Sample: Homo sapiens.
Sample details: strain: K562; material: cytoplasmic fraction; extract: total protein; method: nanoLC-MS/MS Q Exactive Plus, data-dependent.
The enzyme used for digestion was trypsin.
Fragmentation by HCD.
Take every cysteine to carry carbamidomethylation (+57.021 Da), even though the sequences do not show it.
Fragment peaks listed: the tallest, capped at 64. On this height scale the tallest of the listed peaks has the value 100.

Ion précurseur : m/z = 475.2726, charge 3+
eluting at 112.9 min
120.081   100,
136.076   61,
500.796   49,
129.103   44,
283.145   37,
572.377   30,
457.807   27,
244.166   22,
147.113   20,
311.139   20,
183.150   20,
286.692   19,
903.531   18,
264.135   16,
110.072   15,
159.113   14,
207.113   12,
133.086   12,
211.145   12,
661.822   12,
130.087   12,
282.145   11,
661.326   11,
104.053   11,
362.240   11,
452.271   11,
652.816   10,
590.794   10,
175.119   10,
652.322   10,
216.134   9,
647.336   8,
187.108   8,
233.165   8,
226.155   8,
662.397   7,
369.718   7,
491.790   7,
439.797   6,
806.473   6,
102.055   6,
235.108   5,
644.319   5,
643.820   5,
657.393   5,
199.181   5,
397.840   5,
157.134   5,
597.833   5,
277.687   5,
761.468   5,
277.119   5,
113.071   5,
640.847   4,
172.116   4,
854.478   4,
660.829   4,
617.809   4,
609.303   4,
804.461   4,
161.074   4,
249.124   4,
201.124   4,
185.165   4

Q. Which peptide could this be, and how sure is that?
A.
  YFLPPSFPISKK (very strong)

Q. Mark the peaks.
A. 120.081 immonium F | 129.103 y1-H2O | 130.087 y1-NH3 | 136.076 immonium Y | 147.113 y1 | 183.150 int(LP-CO) | 201.124 int(IS) | 207.113 int(SF-CO) | 211.145 int(LP) | 216.134 int(SK) | 235.108 int(SF) | 264.135 int(PPS-H2O) | 277.687 y5-H2O^2+ | 282.145 int(PPS) | 283.145 a2 | 286.692 y5^2+ | 311.139 b2 | 362.240 y3 | 452.271 y8^2+ | 491.790 y9-H2O^2+ | 500.796 y9^2+ | 572.377 y5 | 806.473 y7 | 903.531 y8

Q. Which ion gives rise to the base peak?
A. Peak m/z 120.081 -> immonium F: the immonium ion of phenylalanine.